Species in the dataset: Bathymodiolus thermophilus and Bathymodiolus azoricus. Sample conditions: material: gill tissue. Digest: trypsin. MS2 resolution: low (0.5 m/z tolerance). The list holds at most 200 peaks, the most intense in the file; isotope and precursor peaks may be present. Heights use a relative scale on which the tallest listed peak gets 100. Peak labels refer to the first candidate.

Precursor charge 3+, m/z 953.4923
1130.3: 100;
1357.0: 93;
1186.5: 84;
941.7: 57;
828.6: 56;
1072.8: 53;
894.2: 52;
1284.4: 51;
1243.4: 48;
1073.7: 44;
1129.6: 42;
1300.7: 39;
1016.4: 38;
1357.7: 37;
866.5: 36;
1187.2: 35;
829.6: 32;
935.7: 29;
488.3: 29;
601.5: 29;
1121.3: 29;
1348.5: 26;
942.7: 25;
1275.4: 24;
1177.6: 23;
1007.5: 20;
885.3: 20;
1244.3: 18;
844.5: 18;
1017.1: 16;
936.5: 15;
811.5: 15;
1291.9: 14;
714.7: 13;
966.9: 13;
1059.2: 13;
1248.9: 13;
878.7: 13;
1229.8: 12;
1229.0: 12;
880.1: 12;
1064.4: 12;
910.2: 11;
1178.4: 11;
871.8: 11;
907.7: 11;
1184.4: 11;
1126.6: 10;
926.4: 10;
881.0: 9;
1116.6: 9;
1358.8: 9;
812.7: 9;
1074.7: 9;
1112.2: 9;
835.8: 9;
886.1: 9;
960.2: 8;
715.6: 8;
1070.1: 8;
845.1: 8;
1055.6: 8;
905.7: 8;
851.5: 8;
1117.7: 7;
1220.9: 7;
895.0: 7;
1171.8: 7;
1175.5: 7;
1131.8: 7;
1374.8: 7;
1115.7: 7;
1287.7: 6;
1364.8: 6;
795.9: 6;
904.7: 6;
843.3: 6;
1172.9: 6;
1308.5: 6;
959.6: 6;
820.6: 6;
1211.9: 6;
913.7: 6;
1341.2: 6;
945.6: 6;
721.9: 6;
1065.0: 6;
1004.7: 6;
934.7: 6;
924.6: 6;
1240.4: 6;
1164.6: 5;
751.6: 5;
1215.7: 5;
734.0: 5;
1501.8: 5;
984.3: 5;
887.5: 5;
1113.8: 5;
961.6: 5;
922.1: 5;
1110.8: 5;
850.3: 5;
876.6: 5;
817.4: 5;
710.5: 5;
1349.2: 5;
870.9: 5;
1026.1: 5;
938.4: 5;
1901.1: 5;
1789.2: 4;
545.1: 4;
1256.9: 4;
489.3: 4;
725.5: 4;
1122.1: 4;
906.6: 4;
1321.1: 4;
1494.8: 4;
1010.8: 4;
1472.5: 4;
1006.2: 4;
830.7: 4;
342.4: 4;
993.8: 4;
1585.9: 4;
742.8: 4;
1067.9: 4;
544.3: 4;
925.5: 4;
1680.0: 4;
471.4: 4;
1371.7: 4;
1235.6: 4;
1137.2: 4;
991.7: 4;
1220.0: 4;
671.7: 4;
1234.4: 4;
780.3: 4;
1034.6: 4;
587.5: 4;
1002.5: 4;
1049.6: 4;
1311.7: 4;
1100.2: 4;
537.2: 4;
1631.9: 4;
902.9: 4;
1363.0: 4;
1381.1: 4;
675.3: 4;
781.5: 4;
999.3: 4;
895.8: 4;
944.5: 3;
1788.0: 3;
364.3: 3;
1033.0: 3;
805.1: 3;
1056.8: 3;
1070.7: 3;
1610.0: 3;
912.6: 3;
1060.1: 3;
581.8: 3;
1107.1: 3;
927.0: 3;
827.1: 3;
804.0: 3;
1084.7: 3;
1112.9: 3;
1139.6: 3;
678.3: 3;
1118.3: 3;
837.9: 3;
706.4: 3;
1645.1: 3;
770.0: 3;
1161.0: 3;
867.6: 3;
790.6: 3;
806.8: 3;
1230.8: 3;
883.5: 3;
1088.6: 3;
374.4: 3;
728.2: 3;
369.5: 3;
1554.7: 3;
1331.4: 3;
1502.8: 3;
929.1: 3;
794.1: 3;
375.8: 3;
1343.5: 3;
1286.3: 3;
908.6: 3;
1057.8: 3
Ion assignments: 1357.0 [b24²⁺]; 1186.5 [b21²⁺]; 941.7 [y8]; 828.6 [y7]; 1072.8 [y9]; 894.2 [b16²⁺]; 1243.4 [b22²⁺]; 1073.7 [y9+i]; 1129.6 [b20²⁺]; 1016.4 [b18²⁺]; 1357.7 [y12]; 829.6 [y7+i]; 488.3 [y4]; 601.5 [y5]; 1348.5 [y24²⁺]; 942.7 [y8+i]; 844.5 [b15²⁺ or y15²⁺]; 811.5 [y7-NH3]; 714.7 [y6]; 1126.6 [y20²⁺]; 1358.8 [y12+i]; 1070.1 [y19²⁺]; 1171.8 [y10]; 1172.9 [y10+i]; 1501.8 [b13]; 489.3 [y4+i]; 1034.6 [b9]; 364.3 [b3]; 374.4 [y3]; 1502.8 [b13+i]
Hits:
  YEAEDLSLLHTTQEGVMLNLINNLK | 99%
Modifications: none; Chemical formula: C125H204N32O42S; Calculated monoisotopic mass: 2857.4532 Da; Intensity explained: 40%; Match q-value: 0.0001; Order not fixed by the main ion series: E2-A3, E4-D5, S7-L9, H10-Q13, E14-G15, N23-L24